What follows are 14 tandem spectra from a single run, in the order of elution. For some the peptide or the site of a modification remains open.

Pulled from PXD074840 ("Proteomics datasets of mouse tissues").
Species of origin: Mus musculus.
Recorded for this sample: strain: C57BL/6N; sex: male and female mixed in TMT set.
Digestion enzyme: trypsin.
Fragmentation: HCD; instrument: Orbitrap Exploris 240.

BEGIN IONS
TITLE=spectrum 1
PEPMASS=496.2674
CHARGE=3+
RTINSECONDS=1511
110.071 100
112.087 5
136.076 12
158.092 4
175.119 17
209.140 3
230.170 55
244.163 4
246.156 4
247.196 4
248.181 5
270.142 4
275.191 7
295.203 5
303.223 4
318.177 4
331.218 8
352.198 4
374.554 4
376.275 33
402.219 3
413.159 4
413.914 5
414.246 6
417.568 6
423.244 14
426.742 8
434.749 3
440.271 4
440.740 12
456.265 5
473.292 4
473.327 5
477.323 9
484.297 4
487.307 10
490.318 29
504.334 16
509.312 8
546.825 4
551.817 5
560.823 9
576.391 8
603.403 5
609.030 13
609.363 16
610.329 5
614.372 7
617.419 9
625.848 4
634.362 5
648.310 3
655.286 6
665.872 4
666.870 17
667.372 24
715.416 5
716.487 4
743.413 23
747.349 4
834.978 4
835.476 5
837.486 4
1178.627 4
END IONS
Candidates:
  M[Oxidation]QHLEQTLNK[TMT6plex] (confidence 65%)
  MQH[Oxidation]LEQTLNK[TMT6plex] (confidence 35%)
The doubt is over which residue is modified.
Labelled peaks (first sequence): {"376.28": "y1", "490.32": "y2", "603.40": "y3", "413.16": "b3", "655.29": "b5", "473.29": "y2-NH3", "110.07": "imm H", "230.17": "cleaved tag"}

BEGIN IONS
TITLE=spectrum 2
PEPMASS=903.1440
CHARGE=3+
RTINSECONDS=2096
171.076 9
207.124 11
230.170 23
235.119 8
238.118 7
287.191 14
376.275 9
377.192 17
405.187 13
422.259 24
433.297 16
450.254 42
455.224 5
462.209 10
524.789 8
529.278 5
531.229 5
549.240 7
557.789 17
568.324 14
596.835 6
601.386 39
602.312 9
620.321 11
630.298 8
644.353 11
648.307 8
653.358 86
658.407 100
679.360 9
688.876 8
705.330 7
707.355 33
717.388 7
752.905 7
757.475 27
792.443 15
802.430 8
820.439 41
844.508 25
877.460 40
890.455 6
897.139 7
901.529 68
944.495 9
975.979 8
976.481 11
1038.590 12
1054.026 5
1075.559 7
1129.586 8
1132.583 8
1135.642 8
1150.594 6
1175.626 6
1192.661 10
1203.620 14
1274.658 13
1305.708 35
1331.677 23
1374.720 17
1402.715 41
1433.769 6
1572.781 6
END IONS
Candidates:
  [TMT6plex]-GYP[Oxidation]GSIGPTGAAGAP[Oxidation]GPHGSVGPAGK[TMT6plex] (confidence 75%)
  something else (confidence 25%)
Labelled peaks: {"376.28": "y1", "433.30": "y2", "601.39": "y4", "658.41": "y5", "757.48": "y6", "844.51": "y7", "901.53": "y8", "1038.59": "y9", "1135.64": "y10", "568.32": "y10^2", "1192.66": "y11", "596.84": "y11^2", "1305.71": "y12", "653.36": "y12^2", "688.88": "y13^2", "1433.77": "y14", "717.39": "y14^2", "752.91": "y15^2", "944.50": "y20^2", "1129.59": "y24^2", "287.19": "b1", "450.25": "b2", "620.32": "b4", "707.36": "b5", "820.44": "b6", "877.46": "b7", "1075.56": "b9", "1132.58": "b10", "1203.62": "b11", "1274.66": "b12", "1331.68": "b13", "1402.72": "b14", "1572.78": "b16", "975.98": "b20^2", "1054.03": "b22^2", "1175.63": "y11-NH3", "644.35": "y12-H2O^2", "602.31": "b4-H2O", "802.43": "b6-H2O", "422.26": "a2", "679.36": "a5", "792.44": "a6", "1374.72": "a14", "897.14": "p-H2O^3", "171.08": "internal-P[Oxidation]G", "207.12": "internal-PH-CO", "235.12": "internal-PH", "405.19": "internal-P[Oxidation]GPH", "455.22": "internal-PTGAAG", "462.21": "internal-P[Oxidation]GPHG", "549.24": "internal-P[Oxidation]GPHGS", "230.17": "cleaved tag", "976.48": "b20^2+i"}

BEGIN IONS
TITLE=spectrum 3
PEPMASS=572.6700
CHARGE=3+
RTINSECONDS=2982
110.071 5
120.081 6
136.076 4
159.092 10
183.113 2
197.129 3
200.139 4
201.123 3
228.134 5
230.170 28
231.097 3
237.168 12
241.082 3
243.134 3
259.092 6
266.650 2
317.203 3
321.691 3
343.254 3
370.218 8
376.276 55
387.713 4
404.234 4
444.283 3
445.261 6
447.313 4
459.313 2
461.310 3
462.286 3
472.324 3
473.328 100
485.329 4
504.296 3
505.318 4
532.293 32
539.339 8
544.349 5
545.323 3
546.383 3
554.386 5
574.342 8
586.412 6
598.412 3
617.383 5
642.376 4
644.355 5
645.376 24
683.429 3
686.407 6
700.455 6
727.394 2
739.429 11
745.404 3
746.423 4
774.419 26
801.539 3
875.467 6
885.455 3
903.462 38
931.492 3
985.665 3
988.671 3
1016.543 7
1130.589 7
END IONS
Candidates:
  [TMT6plex]-SSQIEELNLPK[TMT6plex] (confidence 99%)
Modifications: a TMT 6/10/11-plex tag on the N-terminus and a TMT 6/10/11-plex tag on K11 | Calculated mass: 1714.9871 Da | Matched intensity: 71% | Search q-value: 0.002
Labelled peaks: {"376.28": "y1", "473.33": "y2", "237.17": "y2^2", "586.41": "y3", "700.46": "y4", "317.20": "b1", "404.23": "b2", "532.29": "b3", "645.38": "b4", "774.42": "b5", "903.46": "b6", "1016.54": "b7", "1130.59": "b8", "683.43": "y4-NH3", "885.46": "b6-H2O", "504.30": "a3", "617.38": "a4", "746.42": "a5", "875.47": "a6", "200.14": "internal-LN-CO", "228.13": "internal-LN", "231.10": "internal-EE-CO", "241.08": "internal-EE-H2O", "243.13": "internal-IE", "259.09": "internal-EE", "230.17": "cleaved tag"}

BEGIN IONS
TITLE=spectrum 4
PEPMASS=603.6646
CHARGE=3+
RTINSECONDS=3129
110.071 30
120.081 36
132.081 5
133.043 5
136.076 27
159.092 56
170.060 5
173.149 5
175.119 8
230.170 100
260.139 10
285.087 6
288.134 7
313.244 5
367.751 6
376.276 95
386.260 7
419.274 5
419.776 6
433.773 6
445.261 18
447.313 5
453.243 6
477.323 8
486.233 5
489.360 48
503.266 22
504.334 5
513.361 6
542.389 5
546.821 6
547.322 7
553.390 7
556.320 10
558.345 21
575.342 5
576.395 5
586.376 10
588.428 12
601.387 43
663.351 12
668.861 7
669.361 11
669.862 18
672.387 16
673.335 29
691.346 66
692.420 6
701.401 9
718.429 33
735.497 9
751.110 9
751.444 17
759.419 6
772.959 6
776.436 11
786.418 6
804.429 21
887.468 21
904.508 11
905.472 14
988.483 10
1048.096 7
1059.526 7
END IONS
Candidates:
  [TMT6plex]-ASDTSITWNN[Deamidated]LK[TMT6plex] (confidence 65%)
  [TMT6plex]-ASDTSITWN[Deamidated]NLK[TMT6plex] (confidence 30%)
The doubt is over which residue is modified.
Labelled peaks (first sequence): {"376.28": "y1", "489.36": "y2", "718.43": "y4", "904.51": "y5", "503.27": "b3", "691.35": "b5", "804.43": "b6", "905.47": "b7", "586.38": "y3-H2O", "701.40": "y4-NH3", "673.34": "b5-H2O", "786.42": "b6-H2O", "887.47": "b7-H2O", "663.35": "a5", "776.44": "a6", "260.14": "internal-TW-CO", "288.13": "internal-TW", "159.09": "imm W", "230.17": "cleaved tag"}

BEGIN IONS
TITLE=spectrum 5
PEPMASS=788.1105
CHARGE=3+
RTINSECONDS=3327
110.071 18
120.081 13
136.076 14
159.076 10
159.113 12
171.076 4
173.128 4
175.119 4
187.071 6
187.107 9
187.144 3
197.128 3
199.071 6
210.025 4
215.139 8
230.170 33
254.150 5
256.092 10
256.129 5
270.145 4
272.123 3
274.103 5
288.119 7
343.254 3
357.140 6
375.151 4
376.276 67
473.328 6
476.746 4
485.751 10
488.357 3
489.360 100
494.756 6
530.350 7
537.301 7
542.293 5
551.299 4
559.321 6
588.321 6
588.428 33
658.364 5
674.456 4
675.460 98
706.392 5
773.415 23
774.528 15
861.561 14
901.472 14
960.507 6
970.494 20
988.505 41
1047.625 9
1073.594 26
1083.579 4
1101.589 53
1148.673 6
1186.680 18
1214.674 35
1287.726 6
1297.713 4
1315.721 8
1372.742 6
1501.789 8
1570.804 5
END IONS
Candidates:
  STTLRVDQSILTGESVSVIK[TMT6plex] (confidence 90%)
Modifications: a TMT 6/10/11-plex tag on K20 | Calculated mass: 2361.3318 Da | Matched intensity: 86% | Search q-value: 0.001
Labelled peaks: {"376.28": "y1", "489.36": "y2", "588.43": "y3", "675.46": "y4", "774.53": "y5", "861.56": "y6", "1047.63": "y8", "1148.67": "y9", "559.32": "b5", "773.42": "b7", "901.47": "b8", "988.51": "b9", "494.76": "b9^2", "1101.59": "b10", "551.30": "b10^2", "1214.67": "b11", "1315.72": "b12", "658.36": "b12^2", "1372.74": "b13", "1501.79": "b14", "171.08": "b2-H2O", "272.12": "b3-H2O", "542.29": "b5-NH3", "970.49": "b9-H2O", "485.75": "b9-H2O^2", "1083.58": "b10-H2O", "1297.71": "b12-H2O", "1570.80": "b15-H2O", "960.51": "a9", "1073.59": "a10", "1186.68": "a11", "1287.73": "a12", "159.08": "internal-TG", "159.11": "internal-SV-CO", "187.07": "internal-GE", "187.11": "internal-SV", "187.14": "internal-TL-CO", "197.13": "internal-TL-H2O", "215.14": "internal-TL", "256.09": "internal-GES-H2O", "274.10": "internal-GES", "288.12": "internal-TGE", "375.15": "internal-TGES", "230.17": "cleaved tag"}

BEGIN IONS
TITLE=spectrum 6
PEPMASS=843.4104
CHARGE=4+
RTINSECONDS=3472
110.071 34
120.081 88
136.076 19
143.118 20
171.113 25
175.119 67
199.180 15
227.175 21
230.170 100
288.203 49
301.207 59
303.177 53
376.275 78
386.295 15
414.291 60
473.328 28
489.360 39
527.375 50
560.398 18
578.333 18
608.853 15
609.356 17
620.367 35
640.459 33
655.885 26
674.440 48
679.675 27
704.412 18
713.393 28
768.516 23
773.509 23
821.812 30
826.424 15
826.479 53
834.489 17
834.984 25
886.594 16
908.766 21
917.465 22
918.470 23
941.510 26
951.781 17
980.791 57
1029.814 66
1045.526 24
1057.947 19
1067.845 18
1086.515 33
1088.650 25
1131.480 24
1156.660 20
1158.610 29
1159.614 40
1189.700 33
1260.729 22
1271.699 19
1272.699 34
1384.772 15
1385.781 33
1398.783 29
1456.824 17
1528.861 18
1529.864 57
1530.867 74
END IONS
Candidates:
  IGIFSENEEVTDRAYTGREFDDLPLAEQR (confidence 90%)
Modifications: none | Calculated mass: 3369.6113 Da | Matched intensity: 28% | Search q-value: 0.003
Labelled peaks: {"175.12": "y1", "303.18": "y2", "713.39": "y6", "826.48": "y7", "941.51": "y8", "679.68": "y17^3", "908.77": "y23^3", "951.78": "y24^3", "980.79": "y25^3", "1029.81": "y26^3", "1086.52": "y28^3", "171.11": "b2", "143.12": "a2", "120.08": "imm F", "136.08": "imm Y"}

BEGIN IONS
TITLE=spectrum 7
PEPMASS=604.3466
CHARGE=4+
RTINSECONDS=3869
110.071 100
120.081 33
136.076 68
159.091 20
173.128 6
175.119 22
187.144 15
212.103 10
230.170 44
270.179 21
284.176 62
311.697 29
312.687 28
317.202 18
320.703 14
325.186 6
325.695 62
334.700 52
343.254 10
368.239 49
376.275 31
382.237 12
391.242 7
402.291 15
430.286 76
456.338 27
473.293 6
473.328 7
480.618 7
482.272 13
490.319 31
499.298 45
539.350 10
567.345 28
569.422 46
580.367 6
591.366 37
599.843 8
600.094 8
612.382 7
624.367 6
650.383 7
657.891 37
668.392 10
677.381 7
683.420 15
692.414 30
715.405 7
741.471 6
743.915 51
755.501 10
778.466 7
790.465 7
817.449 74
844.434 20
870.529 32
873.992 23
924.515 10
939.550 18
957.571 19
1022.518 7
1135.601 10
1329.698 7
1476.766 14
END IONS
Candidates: no peptide assigned

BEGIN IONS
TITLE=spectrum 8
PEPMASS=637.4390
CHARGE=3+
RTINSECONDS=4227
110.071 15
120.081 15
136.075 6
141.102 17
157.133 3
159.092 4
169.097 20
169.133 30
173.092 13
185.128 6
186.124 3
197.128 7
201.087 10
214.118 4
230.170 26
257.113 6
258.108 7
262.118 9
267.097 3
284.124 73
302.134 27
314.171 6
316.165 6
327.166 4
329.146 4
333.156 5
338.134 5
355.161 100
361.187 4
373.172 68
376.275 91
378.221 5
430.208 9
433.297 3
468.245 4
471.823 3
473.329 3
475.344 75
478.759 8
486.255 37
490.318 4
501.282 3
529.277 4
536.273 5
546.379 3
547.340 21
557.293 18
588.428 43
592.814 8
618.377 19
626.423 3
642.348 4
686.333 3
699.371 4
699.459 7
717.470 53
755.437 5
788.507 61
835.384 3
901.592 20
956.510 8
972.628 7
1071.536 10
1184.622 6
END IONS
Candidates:
  [TMT6plex]-K[TMT6plex]LLEPVLLLGK[TMT6plex] (confidence 35%)
  something else (confidence 65%)
Labelled peaks: {"376.28": "y1", "433.30": "y2", "546.38": "y3", "471.82": "b4^2", "626.42": "b7^2", "230.17": "cleaved tag"}

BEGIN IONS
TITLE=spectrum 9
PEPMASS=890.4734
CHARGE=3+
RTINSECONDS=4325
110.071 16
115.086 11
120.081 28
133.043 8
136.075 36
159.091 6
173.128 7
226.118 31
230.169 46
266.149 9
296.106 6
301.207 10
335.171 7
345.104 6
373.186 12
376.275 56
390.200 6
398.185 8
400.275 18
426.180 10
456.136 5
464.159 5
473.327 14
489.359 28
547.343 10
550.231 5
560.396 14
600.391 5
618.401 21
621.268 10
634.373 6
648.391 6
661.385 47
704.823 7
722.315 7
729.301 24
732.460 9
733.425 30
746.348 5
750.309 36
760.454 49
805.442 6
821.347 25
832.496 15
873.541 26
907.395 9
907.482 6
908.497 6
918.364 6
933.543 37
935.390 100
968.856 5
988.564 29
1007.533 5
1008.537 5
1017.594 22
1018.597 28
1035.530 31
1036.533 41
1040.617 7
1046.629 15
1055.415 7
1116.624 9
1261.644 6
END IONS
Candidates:
  [TMT6plex]-AVFNVLDQN[Deamidated]GDGYITVDELK[TMT6plex] (confidence 90%)
Modifications: a TMT 6/10/11-plex tag on the N-terminus, deamidation on N9 and a TMT 6/10/11-plex tag on K20 | Calculated mass: 2668.4002 Da | Matched intensity: 47%
Labelled peaks: {"376.28": "y1", "489.36": "y2", "618.40": "y3", "733.43": "y4", "832.50": "y5", "933.54": "y6", "1046.63": "y7", "301.21": "b1", "400.28": "b2", "547.34": "b3", "661.39": "b4", "760.45": "b5", "873.54": "b6", "988.56": "b7", "1116.62": "b8", "600.39": "y3-H2O", "732.46": "a5", "345.10": "internal-N[Deamidated]GDG", "120.08": "imm F", "136.08": "imm Y", "230.17": "cleaved tag"}

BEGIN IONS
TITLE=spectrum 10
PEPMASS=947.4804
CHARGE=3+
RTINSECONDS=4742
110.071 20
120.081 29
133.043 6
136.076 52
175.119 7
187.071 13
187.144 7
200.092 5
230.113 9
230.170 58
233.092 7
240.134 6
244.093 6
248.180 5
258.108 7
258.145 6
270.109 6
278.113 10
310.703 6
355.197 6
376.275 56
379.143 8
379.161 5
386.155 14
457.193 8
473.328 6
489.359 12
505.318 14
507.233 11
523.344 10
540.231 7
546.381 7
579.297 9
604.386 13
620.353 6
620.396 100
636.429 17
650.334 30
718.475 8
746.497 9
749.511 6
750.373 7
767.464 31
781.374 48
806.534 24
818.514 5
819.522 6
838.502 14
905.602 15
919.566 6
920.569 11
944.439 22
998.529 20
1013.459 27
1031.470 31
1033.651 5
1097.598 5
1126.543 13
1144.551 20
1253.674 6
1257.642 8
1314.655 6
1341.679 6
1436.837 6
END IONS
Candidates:
  [TMT6plex]-GYEAMYSLLGNAN[Deamidated]GAVC[Carbamidomethyl]AFPFK[TMT6plex] via the M+1 peak (confidence 85%)
  something else (confidence 15%)
Modifications: a TMT 6/10/11-plex tag on the N-terminus, deamidation on N13, carbamidomethylation on C17 and a TMT 6/10/11-plex tag on K22 | Calculated mass: 2838.4127 Da | Matched intensity: 65%
Labelled peaks: {"376.28": "y1", "523.34": "y2", "620.40": "y3", "310.70": "y3^2", "767.46": "y4", "838.50": "y5", "998.53": "y6", "1097.60": "y7", "579.30": "b3", "650.33": "b4", "781.37": "b5", "944.44": "b6", "1031.47": "b7", "1144.55": "b8", "1257.64": "b9", "1314.66": "b10", "1013.46": "b7-H2O", "1126.54": "b8-H2O", "187.07": "internal-AN[Deamidated]", "244.09": "internal-AN[Deamidated]G", "379.14": "internal-C[Carbamidomethyl]AF", "120.08": "imm F", "133.04": "imm C(cam)", "136.08": "imm Y", "230.17": "cleaved tag"}

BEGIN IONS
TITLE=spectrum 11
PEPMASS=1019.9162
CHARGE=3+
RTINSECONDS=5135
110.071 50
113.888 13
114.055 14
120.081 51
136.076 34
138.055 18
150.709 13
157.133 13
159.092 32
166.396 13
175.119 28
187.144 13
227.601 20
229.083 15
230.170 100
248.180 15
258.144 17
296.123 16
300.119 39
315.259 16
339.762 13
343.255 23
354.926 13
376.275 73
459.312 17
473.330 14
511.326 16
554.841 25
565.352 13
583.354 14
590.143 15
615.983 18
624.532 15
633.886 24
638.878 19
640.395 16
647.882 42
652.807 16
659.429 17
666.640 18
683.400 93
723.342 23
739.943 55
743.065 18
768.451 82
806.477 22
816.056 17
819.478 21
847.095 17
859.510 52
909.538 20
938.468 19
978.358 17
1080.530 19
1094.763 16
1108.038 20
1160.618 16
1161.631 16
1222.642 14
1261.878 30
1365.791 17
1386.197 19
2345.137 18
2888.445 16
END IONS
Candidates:
  [TMT6plex]-LK[TMT6plex]GYTSWAIGLSVADLAESIM[Oxidation]K[TMT6plex] via the M+1 peak (confidence 90%)
Modifications: a TMT 6/10/11-plex tag on the N-terminus, a TMT 6/10/11-plex tag on K2, oxidation on M21 and a TMT 6/10/11-plex tag on K22 | Calculated mass: 3055.7236 Da | Matched intensity: 48% | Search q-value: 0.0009
Labelled peaks: {"376.28": "y1", "1222.64": "y9", "343.26": "b1", "511.33": "b5^2", "554.84": "b6^2", "647.88": "b7^2", "1365.79": "b8", "683.40": "b8^2", "739.94": "b9^2", "768.45": "b10^2", "459.31": "y2-CH4SO", "659.43": "y4-CH4SO", "638.88": "b7-H2O^2", "859.51": "b12-H2O^2", "909.54": "b13-NH3^2", "315.26": "a1", "258.14": "internal-GLS", "136.08": "imm Y", "159.09": "imm W", "230.17": "cleaved tag"}

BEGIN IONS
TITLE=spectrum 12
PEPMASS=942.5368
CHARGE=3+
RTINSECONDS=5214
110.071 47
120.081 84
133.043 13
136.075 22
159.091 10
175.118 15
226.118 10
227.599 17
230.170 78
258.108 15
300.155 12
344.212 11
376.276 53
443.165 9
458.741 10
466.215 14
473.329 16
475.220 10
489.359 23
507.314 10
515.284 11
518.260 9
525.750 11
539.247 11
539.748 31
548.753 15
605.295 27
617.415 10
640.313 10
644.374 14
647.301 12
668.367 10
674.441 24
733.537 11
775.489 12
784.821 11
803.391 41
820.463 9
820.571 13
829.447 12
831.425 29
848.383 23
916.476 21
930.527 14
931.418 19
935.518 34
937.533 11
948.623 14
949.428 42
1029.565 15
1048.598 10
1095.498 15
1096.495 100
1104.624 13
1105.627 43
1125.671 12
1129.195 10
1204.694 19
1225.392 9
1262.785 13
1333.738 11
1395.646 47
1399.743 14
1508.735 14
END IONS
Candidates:
  [TMT6plex]-NMAEQIIQEIYSQVQSK[TMT6plex]K[TMT6plex] via the M+1 peak (confidence 99%)
Modifications: a TMT 6/10/11-plex tag on the N-terminus, a TMT 6/10/11-plex tag on K17 and a TMT 6/10/11-plex tag on K18 | Calculated mass: 2823.5773 Da | Matched intensity: 23% | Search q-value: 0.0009
Labelled peaks: {"376.28": "y1", "733.54": "y2", "820.57": "y3", "948.62": "y4", "1262.79": "y7", "344.21": "b1", "803.39": "b5", "916.48": "b6", "1029.57": "b7", "1399.74": "b10", "136.08": "imm Y", "230.17": "cleaved tag"}

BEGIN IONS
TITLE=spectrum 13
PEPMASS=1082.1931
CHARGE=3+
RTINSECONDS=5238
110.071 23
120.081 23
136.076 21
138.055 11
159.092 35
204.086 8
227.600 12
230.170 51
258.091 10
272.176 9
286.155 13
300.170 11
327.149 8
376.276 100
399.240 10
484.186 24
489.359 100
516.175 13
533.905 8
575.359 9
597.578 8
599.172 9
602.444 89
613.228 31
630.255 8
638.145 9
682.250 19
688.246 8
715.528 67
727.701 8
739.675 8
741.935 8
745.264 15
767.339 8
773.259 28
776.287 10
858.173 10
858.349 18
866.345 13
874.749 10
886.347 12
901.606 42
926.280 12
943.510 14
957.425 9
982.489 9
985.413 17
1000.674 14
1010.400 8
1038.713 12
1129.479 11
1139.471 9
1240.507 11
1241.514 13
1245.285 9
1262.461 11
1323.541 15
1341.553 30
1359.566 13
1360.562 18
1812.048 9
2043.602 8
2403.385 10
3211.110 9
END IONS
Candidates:
  DYWTYHGSFTTPPC[Carbamidomethyl]EEC[Carbamidomethyl]IVWLLLK[TMT6plex] (confidence 90%)
Modifications: carbamidomethylation on C14, carbamidomethylation on C17 and a TMT 6/10/11-plex tag on K24 | Calculated mass: 3243.5612 Da | Matched intensity: 69% | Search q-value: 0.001
Labelled peaks: {"376.28": "y1", "489.36": "y2", "602.44": "y3", "715.53": "y4", "901.61": "y5", "1000.67": "y6", "943.51": "y13^2", "866.35": "b6", "1010.40": "b8", "1359.57": "b11", "1240.51": "b10-H2O", "1341.55": "b11-H2O", "258.09": "internal-PC[Carbamidomethyl]", "272.18": "internal-WL-CO", "286.16": "internal-VW", "300.17": "internal-WL", "399.24": "internal-IVW", "484.19": "internal-PPC[Carbamidomethyl]E", "516.18": "internal-PC[Carbamidomethyl]EE", "613.23": "internal-PPC[Carbamidomethyl]EE", "773.26": "internal-PPC[Carbamidomethyl]EEC[Carbamidomethyl]", "110.07": "imm H", "120.08": "imm F", "136.08": "imm Y", "159.09": "imm W", "230.17": "cleaved tag", "1241.51": "b10-H2O+i", "1360.56": "b11+i"}

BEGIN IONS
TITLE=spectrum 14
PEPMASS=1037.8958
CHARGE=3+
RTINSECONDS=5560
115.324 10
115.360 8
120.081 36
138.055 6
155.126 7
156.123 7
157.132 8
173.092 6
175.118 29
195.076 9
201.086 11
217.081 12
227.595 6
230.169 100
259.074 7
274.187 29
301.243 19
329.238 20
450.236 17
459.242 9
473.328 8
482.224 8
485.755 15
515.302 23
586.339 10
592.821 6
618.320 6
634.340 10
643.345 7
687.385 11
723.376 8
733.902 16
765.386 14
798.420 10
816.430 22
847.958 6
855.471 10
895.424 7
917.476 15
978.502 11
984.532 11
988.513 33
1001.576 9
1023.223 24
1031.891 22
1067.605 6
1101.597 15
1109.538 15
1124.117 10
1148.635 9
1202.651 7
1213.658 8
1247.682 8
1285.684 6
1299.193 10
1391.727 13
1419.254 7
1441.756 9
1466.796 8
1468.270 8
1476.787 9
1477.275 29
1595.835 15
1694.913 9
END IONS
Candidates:
  [TMT6plex]-VGEATETALTTLVEK[TMT6plex]MNVFNTEVR via the M+1 peak (confidence 99%)
Modifications: a TMT 6/10/11-plex tag on the N-terminus and a TMT 6/10/11-plex tag on K15 | Calculated mass: 3109.6735 Da | Matched intensity: 64% | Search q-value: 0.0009
Labelled peaks: {"175.12": "y1", "274.19": "y2", "618.32": "y5", "765.39": "y6", "978.50": "y8", "1109.54": "y9", "1466.80": "y10", "733.90": "y10^2", "1595.84": "y11", "798.42": "y11^2", "1694.91": "y12", "847.96": "y12^2", "1391.73": "y23^2", "329.24": "b1", "515.30": "b3", "586.34": "b4", "687.39": "b5", "816.43": "b6", "917.48": "b7", "988.51": "b8", "1101.60": "b9", "1202.65": "b10", "1001.58": "b15^2", "1124.12": "b17^2", "1419.25": "b22^2", "1285.68": "b11-H2O", "301.24": "a1", "1031.89": "p-NH3^3", "173.09": "internal-AT", "201.09": "internal-EA", "120.08": "imm F", "230.17": "cleaved tag"}